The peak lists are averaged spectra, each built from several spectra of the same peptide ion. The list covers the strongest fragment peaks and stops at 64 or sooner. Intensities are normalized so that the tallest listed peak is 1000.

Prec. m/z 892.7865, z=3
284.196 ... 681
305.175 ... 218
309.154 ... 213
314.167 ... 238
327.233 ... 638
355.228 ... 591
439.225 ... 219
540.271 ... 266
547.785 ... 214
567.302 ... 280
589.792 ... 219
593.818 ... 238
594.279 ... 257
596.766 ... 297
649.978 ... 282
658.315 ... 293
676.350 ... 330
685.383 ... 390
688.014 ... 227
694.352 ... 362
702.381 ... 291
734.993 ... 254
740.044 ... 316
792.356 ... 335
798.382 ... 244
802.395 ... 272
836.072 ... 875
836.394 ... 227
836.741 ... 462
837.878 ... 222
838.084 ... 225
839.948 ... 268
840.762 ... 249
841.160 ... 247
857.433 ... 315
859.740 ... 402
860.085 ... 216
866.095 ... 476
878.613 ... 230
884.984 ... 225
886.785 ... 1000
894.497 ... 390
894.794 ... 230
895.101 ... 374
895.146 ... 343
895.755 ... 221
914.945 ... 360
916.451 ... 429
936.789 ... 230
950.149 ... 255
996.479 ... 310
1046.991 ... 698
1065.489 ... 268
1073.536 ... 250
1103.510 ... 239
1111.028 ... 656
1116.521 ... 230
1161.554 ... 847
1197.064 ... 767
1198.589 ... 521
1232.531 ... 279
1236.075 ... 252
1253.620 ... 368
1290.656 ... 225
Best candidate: VALATQTYDLVDAHIQQLDQFMR
Conf.: 98%
Modifications: none
Molecular formula: C118H186N32O37S
Share of listed intensity explained: 50%
Backbone bonds with an ion: 12 of 22
Order not shown by the fragments: V1-A2, L10-D12, Q16-R23
Peak annotations:
284.196 ... 681 b3
305.175 ... 218 unknown
309.154 ... 213 unknown
314.167 ... 238 unknown
327.233 ... 638 a4
355.228 ... 591 b4
439.225 ... 219 unknown
540.271 ... 266 unknown
547.785 ... 214 unknown
567.302 ... 280 b6-NH3
589.792 ... 219 y9++
593.818 ... 238 unknown
594.279 ... 257 unknown
596.766 ... 297 unknown
649.978 ... 282 unknown
658.315 ... 293 y10++
676.350 ... 330 unknown
685.383 ... 390 b7
688.014 ... 227 unknown
694.352 ... 362 unknown
702.381 ... 291 unknown
734.993 ... 254 unknown
740.044 ... 316 unknown
792.356 ... 335 y6-NH3
798.382 ... 244 y20+++
802.395 ... 272 unknown
836.072 ... 875 y21+++
836.394 ... 227 y21+++ 13C
836.741 ... 462 y21+++ 13C2
837.878 ... 222 unknown
838.084 ... 225 unknown
839.948 ... 268 unknown
840.762 ... 249 unknown
841.160 ... 247 unknown
857.433 ... 315 y14++
859.740 ... 402 unknown
860.085 ... 216 unknown
866.095 ... 476 unknown
878.613 ... 230 unknown
884.984 ... 225 unknown
886.785 ... 1000 precursor-H2O+++
894.497 ... 390 unknown
894.794 ... 230 unknown
895.101 ... 374 unknown
895.146 ... 343 unknown
895.755 ... 221 unknown
914.945 ... 360 y15++
916.451 ... 429 unknown
936.789 ... 230 unknown
950.149 ... 255 unknown
996.479 ... 310 y16++
1046.991 ... 698 y17++
1065.489 ... 268 y8
1073.536 ... 250 unknown
1103.510 ... 239 b20-H2O++
1111.028 ... 656 y18++
1116.521 ... 230 unknown
1161.554 ... 847 y19++
1197.064 ... 767 y20++
1198.589 ... 521 unknown
1232.531 ... 279 unknown
1236.075 ... 252 unknown
1253.620 ... 368 y21++
1290.656 ... 225 b12

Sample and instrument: The analysed material came from Zea mays. Fragmented using CID.